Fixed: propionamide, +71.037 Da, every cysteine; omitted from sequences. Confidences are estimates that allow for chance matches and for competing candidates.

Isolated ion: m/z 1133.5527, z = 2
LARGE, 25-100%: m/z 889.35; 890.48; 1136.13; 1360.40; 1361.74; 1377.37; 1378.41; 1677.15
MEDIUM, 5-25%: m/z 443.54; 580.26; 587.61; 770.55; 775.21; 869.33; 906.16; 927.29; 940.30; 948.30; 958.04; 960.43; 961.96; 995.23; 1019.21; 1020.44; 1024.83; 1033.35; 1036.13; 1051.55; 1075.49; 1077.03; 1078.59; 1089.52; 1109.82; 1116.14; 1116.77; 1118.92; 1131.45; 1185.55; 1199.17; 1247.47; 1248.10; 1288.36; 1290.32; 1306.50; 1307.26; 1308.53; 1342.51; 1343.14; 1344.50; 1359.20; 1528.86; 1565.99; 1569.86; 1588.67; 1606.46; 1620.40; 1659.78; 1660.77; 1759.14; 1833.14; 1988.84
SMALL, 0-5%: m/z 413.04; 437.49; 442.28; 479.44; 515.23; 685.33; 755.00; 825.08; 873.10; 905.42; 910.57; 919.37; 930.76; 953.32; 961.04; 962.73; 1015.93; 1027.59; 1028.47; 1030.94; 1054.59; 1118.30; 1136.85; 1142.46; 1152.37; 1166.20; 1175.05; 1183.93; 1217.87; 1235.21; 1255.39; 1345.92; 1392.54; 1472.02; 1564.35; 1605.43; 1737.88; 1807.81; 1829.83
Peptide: VISAASCTTNCLAPMADTLNK, probability 0.99
Calculated monoisotopic mass: 2265.0803 Da
Precursor mass error: +4.6 ppm
Explained intensity: 35%
Bond coverage: 8 of 20
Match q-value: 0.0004
Protein: Glyceraldehyde-3-phosphate dehydrogenase (gap, A0A4P9CD46)
Position in protein: 147-167
Species: Eubacterium maltosivorans
Residues whose order the peaks leave open: V1-I2, S3-A4, C7-T9, C11-L12, P14-K21
Fragment assignments:
442.28 → b5
685.33 → b7-H2O
775.21 → y7-NH3
869.33 → y15^2
889.35 → y8
890.48 → y8 isotope
905.42 → b9
948.30 → y17^2
960.43 → y9
1019.21 → b10
1027.59 → y19^2
1247.47 → y11
1288.36 → b12-H2O
1306.50 → b12
1344.50 → y12-NH3
1360.40 → b13-NH3
1361.74 → y12
1377.37 → b13
1588.67 → b15-NH3
1659.78 → b16-NH3
1660.77 → b16-NH3 isotope
1737.88 → y15
1807.81 → y16-NH3
1988.84 → b19-NH3

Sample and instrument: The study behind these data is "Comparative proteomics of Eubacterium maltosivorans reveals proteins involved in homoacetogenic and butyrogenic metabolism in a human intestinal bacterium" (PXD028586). The material is from Eubacterium maltosivorans. Sample conditions: material: cells; time: late exponential phase. Digestion protease: trypsin. Setup: LTQ Orbitrap, CID. Expect fragment mass errors of up to 0.5 m/z.